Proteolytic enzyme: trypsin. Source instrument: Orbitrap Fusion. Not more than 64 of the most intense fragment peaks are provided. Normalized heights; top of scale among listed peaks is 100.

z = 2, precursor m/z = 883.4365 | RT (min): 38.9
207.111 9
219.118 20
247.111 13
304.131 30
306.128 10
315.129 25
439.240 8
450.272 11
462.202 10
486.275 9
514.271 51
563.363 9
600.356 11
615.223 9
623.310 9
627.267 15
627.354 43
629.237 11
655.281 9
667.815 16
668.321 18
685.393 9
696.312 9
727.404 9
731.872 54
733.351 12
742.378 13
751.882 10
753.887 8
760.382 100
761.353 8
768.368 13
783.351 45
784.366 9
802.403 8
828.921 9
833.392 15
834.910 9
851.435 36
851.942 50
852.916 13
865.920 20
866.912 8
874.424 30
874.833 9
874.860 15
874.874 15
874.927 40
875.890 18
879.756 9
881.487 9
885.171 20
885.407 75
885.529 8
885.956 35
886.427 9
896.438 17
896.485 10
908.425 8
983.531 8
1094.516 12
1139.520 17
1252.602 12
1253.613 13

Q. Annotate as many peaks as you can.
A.
696.312,y6
783.351,y7
896.438,y8
1139.520,y10
1252.602,y11
731.872,y13 2+
760.382,y14 2+
247.111,b2
304.131,b3
514.271,b5
627.354,b6
742.378,b7
983.531,b9
751.882,y14-NH3 2+
450.272,b5-CH4SO
219.118,a2
486.275,a5
851.435,precursor-CH4SO 2+
874.424,precursor-H2O 2+
874.927,precursor-NH3 2+
851.942,precursor-CH4SO 2+ 13C
1253.613,y11 13C

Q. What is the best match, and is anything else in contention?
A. M[+15.9949]VGPIIDQLSEEYAGK
P(correct): 99%